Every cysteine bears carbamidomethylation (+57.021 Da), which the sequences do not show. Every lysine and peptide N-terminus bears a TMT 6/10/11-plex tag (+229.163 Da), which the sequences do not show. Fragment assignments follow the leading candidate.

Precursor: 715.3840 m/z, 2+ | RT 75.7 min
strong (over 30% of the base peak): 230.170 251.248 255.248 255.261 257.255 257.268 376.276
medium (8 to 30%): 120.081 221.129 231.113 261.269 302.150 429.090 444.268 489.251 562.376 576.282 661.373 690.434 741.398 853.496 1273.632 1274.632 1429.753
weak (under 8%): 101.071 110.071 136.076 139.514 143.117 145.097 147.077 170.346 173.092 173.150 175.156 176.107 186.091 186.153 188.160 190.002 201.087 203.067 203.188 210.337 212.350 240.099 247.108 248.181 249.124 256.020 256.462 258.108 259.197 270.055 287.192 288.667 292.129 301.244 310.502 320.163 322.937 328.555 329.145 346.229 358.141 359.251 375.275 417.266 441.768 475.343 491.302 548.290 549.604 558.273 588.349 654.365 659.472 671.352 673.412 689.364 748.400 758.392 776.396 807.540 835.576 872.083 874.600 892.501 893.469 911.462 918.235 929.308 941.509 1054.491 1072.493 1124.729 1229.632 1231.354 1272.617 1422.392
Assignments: 376.276 y1 +K; 491.302 y2 +D; 654.365 y3 +Y; 741.398 y4 +S; 941.509 y6 +SI; 287.192 b1 +G; 489.251 b3 +SD; 576.282 b4 +S; 689.364 b5 +I; 776.396 b6 +S; 1054.491 b8 +YD; 359.251 y1-NH3; 558.273 b4-H2O; 671.352 b5-H2O; 758.392 b6-H2O; 259.197 a1; 346.229 a2; 548.290 a4; 661.373 a5; 748.400 a6; 1429.753 precursor; 136.076 Y immonium; 230.170 cleaved tag
Hits:
- GSDSISYDK	confident, 99%
Precursor mass error: +2.3 ppm | Bonds covered: 7 of 8 | Observed mass: 1428.753 Da

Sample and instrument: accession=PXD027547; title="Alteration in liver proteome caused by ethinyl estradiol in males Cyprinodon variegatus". Sampled organism(s): Cyprinodon variegatus. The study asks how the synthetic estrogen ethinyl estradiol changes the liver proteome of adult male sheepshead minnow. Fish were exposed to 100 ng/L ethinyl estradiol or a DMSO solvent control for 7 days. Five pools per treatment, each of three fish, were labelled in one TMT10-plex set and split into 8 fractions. Protease: trypsin. Acquisition was done on LTQ Orbitrap Elite.